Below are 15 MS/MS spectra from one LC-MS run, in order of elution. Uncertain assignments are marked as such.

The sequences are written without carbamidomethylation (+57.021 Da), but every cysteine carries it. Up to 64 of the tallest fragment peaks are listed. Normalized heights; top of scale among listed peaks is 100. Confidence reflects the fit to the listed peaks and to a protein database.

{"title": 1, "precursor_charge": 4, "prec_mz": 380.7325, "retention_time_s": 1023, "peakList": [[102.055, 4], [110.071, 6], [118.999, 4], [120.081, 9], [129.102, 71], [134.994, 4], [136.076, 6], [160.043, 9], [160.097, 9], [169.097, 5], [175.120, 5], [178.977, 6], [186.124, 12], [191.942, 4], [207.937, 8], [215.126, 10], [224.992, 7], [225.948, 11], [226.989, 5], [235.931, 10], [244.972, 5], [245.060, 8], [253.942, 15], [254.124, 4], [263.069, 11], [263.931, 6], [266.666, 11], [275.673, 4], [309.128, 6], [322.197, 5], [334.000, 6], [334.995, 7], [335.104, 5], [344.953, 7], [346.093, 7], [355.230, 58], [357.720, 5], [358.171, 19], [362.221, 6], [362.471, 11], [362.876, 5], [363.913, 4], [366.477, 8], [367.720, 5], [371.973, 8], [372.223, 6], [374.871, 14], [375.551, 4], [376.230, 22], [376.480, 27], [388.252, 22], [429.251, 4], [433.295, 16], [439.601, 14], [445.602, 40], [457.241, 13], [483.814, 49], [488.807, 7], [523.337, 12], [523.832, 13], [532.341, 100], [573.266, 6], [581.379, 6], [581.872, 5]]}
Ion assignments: 175.120 y1+ +R, 581.379 y5+, 433.295 y7++ +KR, 483.814 y8++ +T, 532.341 y9++ +P, 355.230 y9+++, 581.872 y10++ +V, 388.252 y10+++, 445.602 y12+++ +GD, 366.477 y13++++ +K, 186.124 b2+ +GK, 358.171 b4+ +GD, 457.241 b5+ +V, 523.337 y9-H2O++, 523.832 y9-NH3++, 169.097 b2-NH3+, 376.230 precursor-H2O++++, 376.480 precursor-NH3++++
Assignment: GKGDVPTKRPPVLR
How sure: 99%
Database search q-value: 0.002

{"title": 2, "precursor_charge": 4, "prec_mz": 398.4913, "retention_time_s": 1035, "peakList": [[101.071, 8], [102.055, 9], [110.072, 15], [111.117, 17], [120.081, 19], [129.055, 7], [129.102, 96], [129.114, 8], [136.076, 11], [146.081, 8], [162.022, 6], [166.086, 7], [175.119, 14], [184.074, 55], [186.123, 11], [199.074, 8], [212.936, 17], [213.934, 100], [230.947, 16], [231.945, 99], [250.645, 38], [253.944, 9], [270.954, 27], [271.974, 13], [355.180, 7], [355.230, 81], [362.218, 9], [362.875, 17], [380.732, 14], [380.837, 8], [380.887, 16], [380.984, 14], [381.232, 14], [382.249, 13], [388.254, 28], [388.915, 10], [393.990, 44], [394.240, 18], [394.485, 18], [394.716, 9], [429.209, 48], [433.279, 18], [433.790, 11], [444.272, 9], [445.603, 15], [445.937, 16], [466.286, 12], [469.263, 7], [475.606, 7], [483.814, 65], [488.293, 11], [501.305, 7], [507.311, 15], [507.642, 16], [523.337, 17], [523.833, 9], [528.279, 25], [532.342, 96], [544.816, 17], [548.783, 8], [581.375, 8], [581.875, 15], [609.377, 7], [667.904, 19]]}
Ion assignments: 175.119 y1+ +R, 581.375 y5+, 483.814 y8++ +TKR, 532.342 y9++ +P, 355.230 y9+++, 581.875 y10++ +V, 388.254 y10+++, 667.904 y12++ +GD, 445.603 y12+++, 507.311 y14+++ +GK, 380.732 y14++++, 429.209 b5+, 528.279 b6+ +V, 523.337 y9-H2O++, 523.833 y9-NH3++, 120.081 b3-H2O++, 355.180 b8-NH3++, 101.071 a2+, 393.990 precursor-H2O++++, 394.240 precursor-NH3++++, 129.114 immonium R, 380.984 y14++++ 13C, 381.232 y14++++ 13C2, 445.937 y12+++ 13C, 507.642 y14+++ 13C
Assignment: AGKGDVPTKRPPVLR
How sure: 99%
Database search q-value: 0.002

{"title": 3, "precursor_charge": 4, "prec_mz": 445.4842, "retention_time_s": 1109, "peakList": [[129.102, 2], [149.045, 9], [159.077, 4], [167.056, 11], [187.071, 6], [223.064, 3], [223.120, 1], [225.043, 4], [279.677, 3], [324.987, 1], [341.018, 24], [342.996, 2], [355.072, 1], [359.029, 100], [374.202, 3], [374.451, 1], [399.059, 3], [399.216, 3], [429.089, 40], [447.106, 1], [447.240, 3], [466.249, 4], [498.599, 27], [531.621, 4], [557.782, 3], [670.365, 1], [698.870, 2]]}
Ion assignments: 279.677 y5++, 557.782 y11++, 447.240 y13+++ +PK, 698.870 y14++ +G, 466.249 y14+++, 498.599 y15+++ +P, 374.202 y15++++, 531.621 y16+++ +V, 187.071 b2+ +DA, 159.077 a2+, 374.451 y15++++ 13C
Assignment: DAVPGPKDGSAPEVRGAR
How sure: 90%
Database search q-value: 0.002

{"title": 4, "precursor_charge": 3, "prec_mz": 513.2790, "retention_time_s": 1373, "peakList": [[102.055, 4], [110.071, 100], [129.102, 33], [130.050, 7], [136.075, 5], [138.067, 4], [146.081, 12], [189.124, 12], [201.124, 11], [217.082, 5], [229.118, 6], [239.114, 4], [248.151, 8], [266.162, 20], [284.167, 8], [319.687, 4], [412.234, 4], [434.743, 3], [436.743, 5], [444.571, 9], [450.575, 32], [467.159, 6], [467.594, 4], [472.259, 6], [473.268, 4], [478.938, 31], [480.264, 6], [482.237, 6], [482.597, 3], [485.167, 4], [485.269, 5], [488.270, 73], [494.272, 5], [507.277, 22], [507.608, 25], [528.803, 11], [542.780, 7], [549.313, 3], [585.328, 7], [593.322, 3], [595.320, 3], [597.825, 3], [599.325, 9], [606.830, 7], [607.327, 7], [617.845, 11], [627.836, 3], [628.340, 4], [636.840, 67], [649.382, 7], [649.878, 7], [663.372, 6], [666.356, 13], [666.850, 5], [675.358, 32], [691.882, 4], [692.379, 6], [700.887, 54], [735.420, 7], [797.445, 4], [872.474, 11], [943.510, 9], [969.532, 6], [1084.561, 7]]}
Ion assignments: 189.124 y2+ +LG, 735.420 y6+, 872.474 y7+ +H, 436.743 y7++, 943.510 y8+ +A, 472.259 y8++, 528.803 y9++ +I, 593.322 y10++ +E, 636.840 y11++ +S, 700.887 y12++ +K, 467.594 y12+++, 266.162 b2+ +HK, 482.237 b4+ +SE, 595.320 b5+ +I, 666.356 b6+ +A, 480.264 b8++ +HR, 617.845 b10++ +FK, 675.358 b11++ +D, 627.836 y11-H2O++, 691.882 y12-H2O++, 692.379 y12-NH3++, 248.151 b2-H2O+, 666.850 b11-NH3++, 507.277 precursor-H2O+++, 507.608 precursor-NH3+++, 201.124 internal DL-CO, 217.082 internal SE, 229.118 internal DL, 102.055 immonium E, 110.071 immonium H, 628.340 y11-H2O++ 13C
Assignment: HKSEIAHRFKDLG
How sure: 99%
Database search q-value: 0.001

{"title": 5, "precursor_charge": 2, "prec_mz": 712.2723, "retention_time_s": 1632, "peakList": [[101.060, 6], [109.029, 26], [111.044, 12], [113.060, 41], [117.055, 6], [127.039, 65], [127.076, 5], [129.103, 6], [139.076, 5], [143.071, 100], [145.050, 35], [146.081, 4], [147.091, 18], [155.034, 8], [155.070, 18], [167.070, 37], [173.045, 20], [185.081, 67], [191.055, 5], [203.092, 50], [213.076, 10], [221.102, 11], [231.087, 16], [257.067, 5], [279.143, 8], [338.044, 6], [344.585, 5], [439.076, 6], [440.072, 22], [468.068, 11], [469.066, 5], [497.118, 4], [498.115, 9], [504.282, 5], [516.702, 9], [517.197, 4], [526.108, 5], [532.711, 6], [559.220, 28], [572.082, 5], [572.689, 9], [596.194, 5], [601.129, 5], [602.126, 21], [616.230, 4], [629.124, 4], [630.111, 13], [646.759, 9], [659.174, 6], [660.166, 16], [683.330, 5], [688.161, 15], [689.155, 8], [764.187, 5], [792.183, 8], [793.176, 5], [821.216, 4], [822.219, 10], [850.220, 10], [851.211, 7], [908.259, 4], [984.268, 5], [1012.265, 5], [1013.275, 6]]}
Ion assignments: none made
Assignment: no confident match

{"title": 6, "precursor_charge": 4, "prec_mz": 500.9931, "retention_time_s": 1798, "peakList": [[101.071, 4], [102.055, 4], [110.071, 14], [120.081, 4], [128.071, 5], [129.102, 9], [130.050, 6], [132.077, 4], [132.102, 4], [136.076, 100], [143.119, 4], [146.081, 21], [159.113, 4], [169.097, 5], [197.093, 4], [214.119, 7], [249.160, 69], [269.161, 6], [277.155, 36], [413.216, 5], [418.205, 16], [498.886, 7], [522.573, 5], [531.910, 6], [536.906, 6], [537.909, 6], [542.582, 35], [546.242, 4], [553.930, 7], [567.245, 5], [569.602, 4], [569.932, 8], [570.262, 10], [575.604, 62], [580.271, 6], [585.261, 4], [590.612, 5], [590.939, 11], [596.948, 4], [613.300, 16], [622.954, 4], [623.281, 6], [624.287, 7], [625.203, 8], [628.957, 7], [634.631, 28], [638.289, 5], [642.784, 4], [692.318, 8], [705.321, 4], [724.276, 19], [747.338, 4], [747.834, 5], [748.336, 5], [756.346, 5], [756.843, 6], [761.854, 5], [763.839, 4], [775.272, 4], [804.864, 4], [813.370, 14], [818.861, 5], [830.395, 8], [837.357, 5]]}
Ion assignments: none made
Assignment: none found

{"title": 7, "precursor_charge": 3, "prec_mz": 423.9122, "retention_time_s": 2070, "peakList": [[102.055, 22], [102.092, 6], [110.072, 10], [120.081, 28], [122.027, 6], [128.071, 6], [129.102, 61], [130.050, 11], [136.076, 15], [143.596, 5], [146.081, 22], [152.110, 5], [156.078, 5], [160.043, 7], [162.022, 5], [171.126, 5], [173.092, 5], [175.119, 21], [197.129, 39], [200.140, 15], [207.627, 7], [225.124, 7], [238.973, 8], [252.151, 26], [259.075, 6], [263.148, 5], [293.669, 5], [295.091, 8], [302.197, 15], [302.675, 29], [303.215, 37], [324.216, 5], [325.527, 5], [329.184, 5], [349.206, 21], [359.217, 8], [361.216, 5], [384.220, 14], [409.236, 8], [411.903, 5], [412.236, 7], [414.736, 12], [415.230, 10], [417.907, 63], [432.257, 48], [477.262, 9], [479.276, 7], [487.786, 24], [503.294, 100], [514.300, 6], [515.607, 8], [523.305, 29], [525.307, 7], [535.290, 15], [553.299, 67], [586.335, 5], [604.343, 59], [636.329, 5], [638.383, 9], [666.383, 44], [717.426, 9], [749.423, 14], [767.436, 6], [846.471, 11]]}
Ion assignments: 503.294 y4+, 252.151 y4++, 604.343 y5+ +T, 302.675 y5++, 717.426 y6+ +L, 359.217 y6++, 514.300 y10++, 553.299 b6+, 666.383 b7+ +L, 767.436 b8+ +T, 586.335 y5-H2O+, 293.669 y5-H2O++, 225.124 b2-H2O+, 535.290 b6-H2O+, 749.423 b8-H2O+, 525.307 a6+, 417.907 precursor-H2O+++, 102.055 immonium E
Assignment: LEPGGVLTISER-[-0.9840]
How sure: 90%
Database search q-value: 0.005

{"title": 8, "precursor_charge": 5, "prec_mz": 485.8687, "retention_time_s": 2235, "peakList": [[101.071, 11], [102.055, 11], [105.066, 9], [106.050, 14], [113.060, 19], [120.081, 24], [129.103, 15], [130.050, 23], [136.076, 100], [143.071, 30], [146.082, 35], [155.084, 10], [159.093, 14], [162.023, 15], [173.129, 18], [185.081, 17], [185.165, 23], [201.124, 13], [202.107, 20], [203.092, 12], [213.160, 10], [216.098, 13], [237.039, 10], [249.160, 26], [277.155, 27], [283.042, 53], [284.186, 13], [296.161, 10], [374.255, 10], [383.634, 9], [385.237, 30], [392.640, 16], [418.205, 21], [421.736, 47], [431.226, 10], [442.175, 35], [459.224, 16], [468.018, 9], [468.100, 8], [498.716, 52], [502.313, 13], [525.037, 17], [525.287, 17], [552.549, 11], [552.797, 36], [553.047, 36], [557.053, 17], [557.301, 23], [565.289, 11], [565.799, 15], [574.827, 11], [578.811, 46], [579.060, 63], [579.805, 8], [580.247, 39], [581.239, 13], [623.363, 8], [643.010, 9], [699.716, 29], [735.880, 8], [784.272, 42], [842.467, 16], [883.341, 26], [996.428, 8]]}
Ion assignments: 374.255 y3+ +AKR, 502.313 y4+ +Q, 842.467 y7+ +PGW, 421.736 y7++, 565.289 y10++ +SAE, 643.010 y17+++, 699.716 y19+++ +GL, 201.124 b2+ +LS, 173.129 a2+, 101.071 immonium Q, 102.055 immonium E, 159.093 immonium W
Assignment: LSQGLVDREKGLSAEPGWQAKR
How sure: 90%
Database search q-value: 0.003

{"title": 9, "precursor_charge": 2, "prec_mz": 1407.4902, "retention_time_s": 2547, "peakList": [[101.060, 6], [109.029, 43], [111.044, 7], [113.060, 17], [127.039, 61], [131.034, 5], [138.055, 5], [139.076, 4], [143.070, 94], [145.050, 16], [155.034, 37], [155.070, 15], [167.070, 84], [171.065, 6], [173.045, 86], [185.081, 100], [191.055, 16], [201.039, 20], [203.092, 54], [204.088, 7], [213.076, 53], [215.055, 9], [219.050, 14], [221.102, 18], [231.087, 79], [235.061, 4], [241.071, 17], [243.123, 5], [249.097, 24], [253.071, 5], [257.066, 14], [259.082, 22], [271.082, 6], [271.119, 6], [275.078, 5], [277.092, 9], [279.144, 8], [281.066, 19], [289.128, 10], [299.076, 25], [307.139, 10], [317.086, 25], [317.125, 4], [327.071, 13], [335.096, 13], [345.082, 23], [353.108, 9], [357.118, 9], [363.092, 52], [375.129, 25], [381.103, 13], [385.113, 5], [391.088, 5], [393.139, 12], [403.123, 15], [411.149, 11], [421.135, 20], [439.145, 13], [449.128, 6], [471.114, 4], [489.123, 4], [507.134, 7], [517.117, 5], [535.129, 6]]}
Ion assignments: none made
Assignment: none found

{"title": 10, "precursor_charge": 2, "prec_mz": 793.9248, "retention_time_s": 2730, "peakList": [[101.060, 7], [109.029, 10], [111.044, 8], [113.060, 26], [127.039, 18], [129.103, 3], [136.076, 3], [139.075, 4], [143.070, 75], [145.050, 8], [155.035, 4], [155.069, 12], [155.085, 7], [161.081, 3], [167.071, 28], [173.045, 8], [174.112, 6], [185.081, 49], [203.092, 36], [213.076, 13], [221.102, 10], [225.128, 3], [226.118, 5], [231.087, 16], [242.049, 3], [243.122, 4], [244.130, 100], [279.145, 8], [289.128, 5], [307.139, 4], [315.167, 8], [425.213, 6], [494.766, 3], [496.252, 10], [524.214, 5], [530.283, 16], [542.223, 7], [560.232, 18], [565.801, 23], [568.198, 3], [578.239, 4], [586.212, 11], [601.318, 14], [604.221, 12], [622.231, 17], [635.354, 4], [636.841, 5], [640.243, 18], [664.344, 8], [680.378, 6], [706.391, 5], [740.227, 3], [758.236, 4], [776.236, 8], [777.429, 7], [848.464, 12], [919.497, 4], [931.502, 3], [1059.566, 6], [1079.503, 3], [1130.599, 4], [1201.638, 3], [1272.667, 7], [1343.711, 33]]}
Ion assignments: 244.130 y3+ +PGA, 315.167 y4+ +A, 226.118 b3+ +AGP, 425.213 b6+ +AGA, 496.252 b7+ +A, 664.344 b9+ +PA, 931.502 b12+ +PGL, 1059.566 b14+ +GA, 1130.599 b15+ +A, 1201.638 b16+ +A, 1272.667 b17+ +A, 1343.711 b18+ +A, 279.145 b4-H2O+
Assignment: AGPAGAAPAPGLGAAAAAPGA
How sure: 99%
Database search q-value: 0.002

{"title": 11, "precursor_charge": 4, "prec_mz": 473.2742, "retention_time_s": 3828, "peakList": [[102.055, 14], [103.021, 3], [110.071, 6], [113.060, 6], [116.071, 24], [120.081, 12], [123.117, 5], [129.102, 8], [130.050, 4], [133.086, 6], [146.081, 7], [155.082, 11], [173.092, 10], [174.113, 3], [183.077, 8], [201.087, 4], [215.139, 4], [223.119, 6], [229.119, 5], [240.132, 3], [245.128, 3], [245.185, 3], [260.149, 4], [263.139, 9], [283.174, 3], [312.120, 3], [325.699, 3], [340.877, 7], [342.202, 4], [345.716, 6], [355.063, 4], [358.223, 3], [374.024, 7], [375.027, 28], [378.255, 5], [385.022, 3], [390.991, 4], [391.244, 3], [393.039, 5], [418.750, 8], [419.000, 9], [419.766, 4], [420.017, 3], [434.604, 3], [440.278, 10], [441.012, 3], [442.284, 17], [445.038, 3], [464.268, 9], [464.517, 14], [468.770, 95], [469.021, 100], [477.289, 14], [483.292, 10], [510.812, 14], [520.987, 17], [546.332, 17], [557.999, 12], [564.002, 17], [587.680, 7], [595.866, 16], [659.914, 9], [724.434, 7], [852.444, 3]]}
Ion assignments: 378.255 y6++, 442.284 y7++ +Q, 510.812 y8++ +H, 340.877 y8+++, 546.332 y9++ +A, 595.866 y10++ +V, 659.914 y11++ +K, 440.278 y11+++, 724.434 y12++ +E, 483.292 y12+++, 520.987 y13+++ +L, 390.991 y13++++, 564.002 y14+++ +E, 587.680 y15+++ +A, 441.012 y15++++, 201.087 b2+ +EA, 183.077 b2-H2O+, 312.120 b3-H2O+, 852.444 b8-H2O+, 102.055 a1+, 173.092 a2+, 468.770 precursor-H2O++++, 469.021 precursor-NH3++++, 110.071 immonium H, 391.244 y13++++ 13C
Assignment: EAELEKVAHQLQALRR-[-0.9840]
How sure: 99%
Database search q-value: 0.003

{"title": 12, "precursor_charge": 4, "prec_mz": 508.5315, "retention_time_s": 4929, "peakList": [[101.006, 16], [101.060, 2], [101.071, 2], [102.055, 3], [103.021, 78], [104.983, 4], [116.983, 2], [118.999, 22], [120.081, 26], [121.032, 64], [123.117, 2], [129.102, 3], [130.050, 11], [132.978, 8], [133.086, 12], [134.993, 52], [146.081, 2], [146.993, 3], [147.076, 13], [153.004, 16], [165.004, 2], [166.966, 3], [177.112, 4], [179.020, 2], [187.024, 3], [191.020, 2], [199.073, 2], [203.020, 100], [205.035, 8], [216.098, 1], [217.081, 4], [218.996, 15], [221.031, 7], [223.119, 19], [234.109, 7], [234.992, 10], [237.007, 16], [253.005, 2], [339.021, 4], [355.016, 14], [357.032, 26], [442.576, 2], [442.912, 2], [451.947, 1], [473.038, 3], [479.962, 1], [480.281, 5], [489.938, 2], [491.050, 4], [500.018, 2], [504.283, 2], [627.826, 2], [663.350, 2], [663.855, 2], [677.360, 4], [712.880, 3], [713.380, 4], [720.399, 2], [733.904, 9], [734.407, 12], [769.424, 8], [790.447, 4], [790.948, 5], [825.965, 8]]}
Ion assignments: 147.076 y1+ +Q, 234.109 y2+ +S, 627.826 b11++, 677.360 b12++ +V, 733.904 b13++ +L, 790.447 b14++ +I, 825.965 b15++ +A, 130.050 y1-NH3+, 216.098 y2-H2O+, 217.081 y2-NH3+, 101.071 immonium Q, 102.055 immonium E, 120.081 immonium F, 734.407 b13++ 13C, 790.948 b14++ 13C
Assignment: KDLGEEHFKGLVLIAFSQ
How sure: 90%
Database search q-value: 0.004

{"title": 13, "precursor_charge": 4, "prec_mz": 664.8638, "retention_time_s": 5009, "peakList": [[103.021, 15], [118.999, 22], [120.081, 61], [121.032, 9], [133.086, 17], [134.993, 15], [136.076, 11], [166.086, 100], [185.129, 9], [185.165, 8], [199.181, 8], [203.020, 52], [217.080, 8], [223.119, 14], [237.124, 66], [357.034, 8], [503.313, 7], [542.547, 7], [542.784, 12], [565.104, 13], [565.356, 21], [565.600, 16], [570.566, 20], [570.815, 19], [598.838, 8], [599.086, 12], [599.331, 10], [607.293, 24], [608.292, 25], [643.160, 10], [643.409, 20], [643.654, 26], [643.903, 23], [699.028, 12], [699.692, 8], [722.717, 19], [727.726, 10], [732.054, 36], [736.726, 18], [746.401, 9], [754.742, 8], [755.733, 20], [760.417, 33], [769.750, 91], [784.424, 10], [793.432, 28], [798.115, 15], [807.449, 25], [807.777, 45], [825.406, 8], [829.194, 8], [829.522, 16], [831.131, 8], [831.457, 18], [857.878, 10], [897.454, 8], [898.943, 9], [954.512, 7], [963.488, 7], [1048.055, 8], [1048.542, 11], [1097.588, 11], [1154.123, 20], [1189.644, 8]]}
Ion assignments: 166.086 y1+ +F, 237.124 y2+ +A, 217.080 b2+ +SE, 542.784 b9++, 599.331 b10++ +L, 825.406 b14++, 898.943 b15++ +F, 1048.055 b18++ +KGL, 699.028 b18+++, 1097.588 b19++ +V, 732.054 b19+++, 1154.123 b20++ +L, 769.750 b20+++, 807.449 b21+++ +I, 831.131 b22+++ +A, 120.081 immonium F, 807.777 b21+++ 13C
Assignment: SEIAHRFKDLGEEHFKGLVLIAF
How sure: 90%
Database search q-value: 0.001

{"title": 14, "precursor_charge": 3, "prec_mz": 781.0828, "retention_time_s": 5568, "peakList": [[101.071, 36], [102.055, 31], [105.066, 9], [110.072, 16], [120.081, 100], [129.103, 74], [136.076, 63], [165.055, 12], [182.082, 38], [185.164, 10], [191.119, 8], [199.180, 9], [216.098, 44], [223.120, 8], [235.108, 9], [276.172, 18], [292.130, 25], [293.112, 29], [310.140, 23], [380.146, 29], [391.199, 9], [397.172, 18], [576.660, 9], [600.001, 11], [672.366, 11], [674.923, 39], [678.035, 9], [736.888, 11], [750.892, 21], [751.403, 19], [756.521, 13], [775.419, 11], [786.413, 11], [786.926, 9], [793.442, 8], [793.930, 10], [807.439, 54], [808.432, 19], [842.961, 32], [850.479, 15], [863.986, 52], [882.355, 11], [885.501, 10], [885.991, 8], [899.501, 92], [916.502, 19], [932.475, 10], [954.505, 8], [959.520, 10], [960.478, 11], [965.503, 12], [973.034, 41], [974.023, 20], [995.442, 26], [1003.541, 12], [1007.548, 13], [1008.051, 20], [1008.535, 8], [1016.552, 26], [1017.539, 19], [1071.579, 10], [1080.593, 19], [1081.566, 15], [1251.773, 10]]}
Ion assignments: 182.082 y1+ +Y, 310.140 y2+ +Q, 397.172 y3+ +S, 276.172 b2+ +FK, 391.199 b3+ +D, 750.892 b13++, 807.439 b14++ +L, 863.986 b15++ +I, 899.501 b16++ +A, 973.034 b17++ +F, 1016.552 b18++ +S, 292.130 y2-H2O+, 293.112 y2-NH3+, 380.146 y3-NH3+, 1007.548 b18-H2O++, 1071.579 b19-H2O++, 216.098 internal SQ, 235.108 internal FS, 101.071 immonium Q, 102.055 immonium E, 110.072 immonium H, 120.081 immonium F, 136.076 immonium Y, 1008.051 b18-H2O++ 13C
Assignment: FKDLGEEHFKGLVLIAFSQY
How sure: 90%
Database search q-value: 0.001

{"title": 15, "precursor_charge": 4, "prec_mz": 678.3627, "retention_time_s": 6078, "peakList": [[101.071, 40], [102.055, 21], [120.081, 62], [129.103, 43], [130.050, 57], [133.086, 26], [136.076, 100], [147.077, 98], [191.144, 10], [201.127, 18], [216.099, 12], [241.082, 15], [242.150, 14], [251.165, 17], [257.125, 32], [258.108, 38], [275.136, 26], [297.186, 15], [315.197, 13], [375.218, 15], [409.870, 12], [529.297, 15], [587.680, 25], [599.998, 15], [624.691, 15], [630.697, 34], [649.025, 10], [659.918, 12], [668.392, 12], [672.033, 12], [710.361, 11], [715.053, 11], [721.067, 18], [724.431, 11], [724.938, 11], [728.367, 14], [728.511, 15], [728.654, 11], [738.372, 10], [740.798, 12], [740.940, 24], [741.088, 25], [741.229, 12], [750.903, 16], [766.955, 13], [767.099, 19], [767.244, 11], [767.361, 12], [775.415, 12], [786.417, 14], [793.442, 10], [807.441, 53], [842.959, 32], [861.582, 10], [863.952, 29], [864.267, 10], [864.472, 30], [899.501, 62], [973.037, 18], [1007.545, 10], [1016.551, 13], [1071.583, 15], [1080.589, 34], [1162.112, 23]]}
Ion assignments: 147.077 y1+ +Q, 275.136 y2+ +Q, 750.903 b13++, 807.441 b14++ +L, 899.501 b16++ +IA, 599.998 b16+++, 973.037 b17++ +F, 649.025 b17+++, 1016.551 b18++ +S, 1080.589 b19++ +Q, 1162.112 b20++ +Y, 130.050 y1-NH3+, 257.125 y2-H2O+, 258.108 y2-NH3+, 1007.545 b18-H2O++, 1071.583 b19-H2O++, 216.099 internal SQ, 242.150 internal LQ, 101.071 immonium Q, 102.055 immonium E, 120.081 immonium F, 136.076 immonium Y
Assignment: FKDLGEEHFKGLVLIAFSQYLQQ
How sure: 90%
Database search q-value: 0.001

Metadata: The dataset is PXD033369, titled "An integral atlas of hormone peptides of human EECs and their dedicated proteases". Species: Homo sapiens. Human ileum-derived organoids with doxycycline-inducible NEUROG3 were differentiated into enteroendocrine cells to study prohormone processing. CRISPR-Cas9 knockouts of hormone-processing proteases (PCSK1, PCSK2, PCSK1/PCSK2, CPE, CPB1 and others) were compared with parental and wild-type sibling clones by peptidomics of intracellular lysates and stimulated secretomes, in technical triplicates. Experimental condition: genotype: CPE knockout. Digestion enzyme: none used. The mass spectrometer used for acquisition was Orbitrap Exploris 480.